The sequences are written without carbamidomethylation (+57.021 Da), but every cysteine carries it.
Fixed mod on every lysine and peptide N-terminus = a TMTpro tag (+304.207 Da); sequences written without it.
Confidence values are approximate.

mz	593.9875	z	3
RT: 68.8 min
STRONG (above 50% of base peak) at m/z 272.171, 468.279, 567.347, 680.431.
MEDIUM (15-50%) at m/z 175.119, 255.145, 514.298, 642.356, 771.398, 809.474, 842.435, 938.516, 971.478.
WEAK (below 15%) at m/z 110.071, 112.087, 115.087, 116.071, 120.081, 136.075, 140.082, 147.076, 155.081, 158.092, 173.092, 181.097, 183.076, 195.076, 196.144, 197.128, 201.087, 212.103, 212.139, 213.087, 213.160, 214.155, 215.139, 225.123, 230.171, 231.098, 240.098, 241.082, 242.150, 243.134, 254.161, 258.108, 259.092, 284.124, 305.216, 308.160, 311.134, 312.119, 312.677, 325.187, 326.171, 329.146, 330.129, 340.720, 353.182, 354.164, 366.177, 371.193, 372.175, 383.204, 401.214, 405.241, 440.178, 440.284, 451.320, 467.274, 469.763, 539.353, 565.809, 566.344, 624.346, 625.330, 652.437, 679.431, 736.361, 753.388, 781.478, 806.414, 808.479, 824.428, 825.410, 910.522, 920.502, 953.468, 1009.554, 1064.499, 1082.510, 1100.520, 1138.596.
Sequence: YVLEEAEQLEPR, 99%
Mods: only the fixed ones
Calculated mass: 1778.9375 Da
Error: +1.8 ppm
Protein match: Pre-mRNA-splicing factor 38A (PRPF38A, Q8NAV1)
Protein positions: 169-180
Taxon: Homo sapiens
Ion assignments: 112.087 Imm-R-NH3, 136.075 Imm-Y, 158.092 y1-NH3, 173.092 int. EA-CO, 175.119 y1, 183.076 int. EA-H2O, 201.087 int. EA, 213.160 int. VL, 214.155 int. QL-CO, 215.139 int. LE-CO, 225.123 int. LE-H2O, 231.098 int. EE-CO, 240.098 int. EQ-H2O, 241.082 int. EE-H2O, 242.150 int. QL, 243.134 int. LE, 254.161 y2-H2O, 255.145 y2-NH3, 258.108 int. EQ, 259.092 int. EE, 272.171 y2, 305.216 intact tag, 311.134 int. AEQ-H2O, 312.119 int. EEA-H2O, 312.677 y5-H2O++, 329.146 int. AEQ, 330.129 int. EEA, 353.182 int. EQL-H2O, 354.164 int. LEE-H2O, 371.193 int. EQL, 372.175 int. LEE, 383.204 y3-H2O, 401.214 y3, 440.284 a1, 468.279 b1, 514.298 y4, 539.353 a2, 567.347 b2, 624.346 y5-H2O, 625.330 y5-NH3, 642.356 y5, 652.437 a3, 680.431 b3, 753.388 y6-H2O, 771.398 y6, 781.478 a4, 809.474 b4, 824.428 y7-H2O, 825.410 y7-NH3, 842.435 y7, 910.522 a5, 920.502 b5-H2O, 938.516 b5, 953.468 y8-H2O, 971.478 y8, 1009.554 b6, 1082.510 y9-H2O, 1100.520 y9, 1138.596 b7

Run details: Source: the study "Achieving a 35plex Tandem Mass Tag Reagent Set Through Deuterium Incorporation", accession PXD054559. The biological source of the sample is Homo sapiens. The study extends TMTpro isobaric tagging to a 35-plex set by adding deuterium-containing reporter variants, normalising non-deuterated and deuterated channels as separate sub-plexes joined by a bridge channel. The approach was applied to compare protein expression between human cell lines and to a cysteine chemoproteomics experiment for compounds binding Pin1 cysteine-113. The sample: material: cells. Digest: trypsin. Fragmented using HCD.